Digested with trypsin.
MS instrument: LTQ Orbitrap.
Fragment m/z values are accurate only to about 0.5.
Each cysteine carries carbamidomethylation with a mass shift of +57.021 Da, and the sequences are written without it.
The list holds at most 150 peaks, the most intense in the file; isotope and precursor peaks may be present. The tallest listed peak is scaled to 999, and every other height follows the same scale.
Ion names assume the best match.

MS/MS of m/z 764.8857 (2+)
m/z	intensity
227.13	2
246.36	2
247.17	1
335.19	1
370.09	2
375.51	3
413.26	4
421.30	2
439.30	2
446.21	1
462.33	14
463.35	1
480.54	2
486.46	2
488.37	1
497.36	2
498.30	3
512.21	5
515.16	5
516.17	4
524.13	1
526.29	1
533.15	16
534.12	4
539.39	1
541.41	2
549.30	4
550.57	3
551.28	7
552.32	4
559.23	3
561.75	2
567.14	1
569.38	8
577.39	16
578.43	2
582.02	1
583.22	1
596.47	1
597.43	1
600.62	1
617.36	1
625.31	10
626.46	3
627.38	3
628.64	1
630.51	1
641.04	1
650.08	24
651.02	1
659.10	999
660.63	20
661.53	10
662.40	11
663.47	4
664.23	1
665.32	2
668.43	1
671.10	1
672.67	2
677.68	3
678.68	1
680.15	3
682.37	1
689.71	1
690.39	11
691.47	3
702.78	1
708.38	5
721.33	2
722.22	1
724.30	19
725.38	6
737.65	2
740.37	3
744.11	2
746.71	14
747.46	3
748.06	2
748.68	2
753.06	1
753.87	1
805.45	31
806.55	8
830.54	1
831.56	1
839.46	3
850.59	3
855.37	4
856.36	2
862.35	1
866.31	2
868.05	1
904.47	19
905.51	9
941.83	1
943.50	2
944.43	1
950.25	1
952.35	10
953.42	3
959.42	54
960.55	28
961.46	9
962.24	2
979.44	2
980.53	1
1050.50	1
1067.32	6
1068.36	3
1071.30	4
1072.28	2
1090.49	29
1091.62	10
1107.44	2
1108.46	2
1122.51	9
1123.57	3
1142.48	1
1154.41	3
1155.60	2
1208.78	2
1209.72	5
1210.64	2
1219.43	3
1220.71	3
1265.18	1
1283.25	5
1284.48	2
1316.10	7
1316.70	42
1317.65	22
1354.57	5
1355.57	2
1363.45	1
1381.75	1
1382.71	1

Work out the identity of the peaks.
805.45 y7 | 1090.49 y9 | 1316.70 y11 | 659.10 y11++ | 650.08 y11-H2O++ | 806.55 y7 isotope | 1091.62 y9 isotope | 1317.65 y11 isotope

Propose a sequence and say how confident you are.
IVPEWVDLDSEAR
Estimated confidence: 0.99

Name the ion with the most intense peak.
m/z 659.10 is identified as y11++, representing the last 11 residues (PEWVDLDSEAR), charge 2+.

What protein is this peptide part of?
UDP-glucose:glycoprotein glucosyltransferase (P0461B08.3, Q6ESI8), residues 1578 to 1590 (not unique: other genes encoding it, 2).

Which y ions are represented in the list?
y7, y9 and y11.